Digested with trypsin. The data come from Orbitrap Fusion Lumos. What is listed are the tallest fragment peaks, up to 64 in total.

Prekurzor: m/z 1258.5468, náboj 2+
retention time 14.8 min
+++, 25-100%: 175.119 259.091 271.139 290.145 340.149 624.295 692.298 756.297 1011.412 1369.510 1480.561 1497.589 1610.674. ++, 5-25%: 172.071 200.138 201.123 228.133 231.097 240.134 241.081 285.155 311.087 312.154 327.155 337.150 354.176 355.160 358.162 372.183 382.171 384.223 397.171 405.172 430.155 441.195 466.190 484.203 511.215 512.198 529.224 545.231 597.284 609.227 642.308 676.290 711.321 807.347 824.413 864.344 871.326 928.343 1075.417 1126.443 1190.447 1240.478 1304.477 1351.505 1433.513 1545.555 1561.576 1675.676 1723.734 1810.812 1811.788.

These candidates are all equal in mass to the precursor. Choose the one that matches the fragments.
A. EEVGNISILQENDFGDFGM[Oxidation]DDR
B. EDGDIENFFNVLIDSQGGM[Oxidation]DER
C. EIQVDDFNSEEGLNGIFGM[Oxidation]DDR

A
Matched b and y fragment ions: 16 for A, 1 for B and 5 for C.

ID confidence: 0.99
Assignments: 692.298 is y6-CH4SO, 290.145 is y2, 1011.412 is y9-CH4SO, 1610.674 is y14-CH4SO, 756.297 is y6, 271.139 is int VGN, 624.295 is b6-H2O, 175.119 is y1, 259.091 is b2, 340.149 is b3-H2O, 1497.589 is y13-CH4SO, 864.344 is y8-CH4SO, 711.321 is b7-H2O, 1304.477 is y11, 512.198 is b5-NH3, 928.343 is y8, 1240.478 is y11-CH4SO, 545.231 is y5-CH4SO, 642.308 is b6, 1075.417 is y9, 529.224 is b5, 609.227 is y5, 511.215 is b5-H2O, 1126.443 is y10-CH4SO, 358.162 is b3, 172.071 is int GN, 1561.576 is y13, 397.171 is b4-H2O, 241.081 is b2-H2O, 1433.513 is y12, 285.155 is int GNI, 231.097 is a2, 405.172 is y3, 384.223 is int VGNI, 201.123 is int IS, 871.326 is y7, 824.413 is b8-H2O, 200.138 is int NI-CO, 1190.447 is y10, 228.133 is int NI